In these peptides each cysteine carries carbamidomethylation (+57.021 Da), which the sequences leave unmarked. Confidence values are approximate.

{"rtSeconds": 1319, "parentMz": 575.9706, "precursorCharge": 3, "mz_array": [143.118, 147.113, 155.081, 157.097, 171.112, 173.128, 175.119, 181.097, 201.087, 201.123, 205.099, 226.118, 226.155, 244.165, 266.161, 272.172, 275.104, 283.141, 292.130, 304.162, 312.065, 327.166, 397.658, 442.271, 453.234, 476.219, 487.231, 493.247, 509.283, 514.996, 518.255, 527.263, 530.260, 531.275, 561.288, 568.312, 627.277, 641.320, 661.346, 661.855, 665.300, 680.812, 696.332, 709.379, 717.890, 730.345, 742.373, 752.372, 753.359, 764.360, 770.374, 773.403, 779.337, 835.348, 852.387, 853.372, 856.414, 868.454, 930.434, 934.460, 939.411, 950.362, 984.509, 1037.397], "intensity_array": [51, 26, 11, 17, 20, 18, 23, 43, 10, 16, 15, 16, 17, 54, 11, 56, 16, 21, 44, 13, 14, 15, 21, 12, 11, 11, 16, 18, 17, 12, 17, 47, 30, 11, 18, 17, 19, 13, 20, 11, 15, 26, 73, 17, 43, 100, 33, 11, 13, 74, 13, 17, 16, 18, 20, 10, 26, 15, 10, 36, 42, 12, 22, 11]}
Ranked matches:
1) YQLSIHKNPNASEPK, 99%
Chemical formula: C76H120N22O24; Mass error: +3.1 ppm; Bond coverage: 8 of 14; From protein: Sodium/potassium-transporting ATPase subunit alpha-1 (Atp1a1, Q8VDN2); Taxon: Mus musculus; Measured neutral mass: 1724.890 Da
Explained peaks: y1 at 147.11, y2-18 at 226.16, y2 at 244.17, b2-17 at 275.10, internal PNA at 283.14, b2 at 292.13, y5 at 531.28, y10^2+ at 561.29, y12^2+ at 661.35, y13-17^2+ at 709.38, y13^2+ at 717.89, y7 at 742.37, y14-17^2+ at 773.40, y8 at 856.41

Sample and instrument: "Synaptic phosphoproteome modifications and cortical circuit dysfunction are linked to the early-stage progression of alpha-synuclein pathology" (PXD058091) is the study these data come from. Organism of origin: Mus musculus. Recorded for this sample: strain: C57; material: sensorimotor cortex homogenate; treatment: alpha-synuclein preformed fibrils; time: 3 months post-injection; extract: phosphopeptide enrichment (PolyMAC). Enzyme: trypsin. The peptide ions were fragmented by HCD; the mass spectrometer was Orbitrap Fusion Lumos.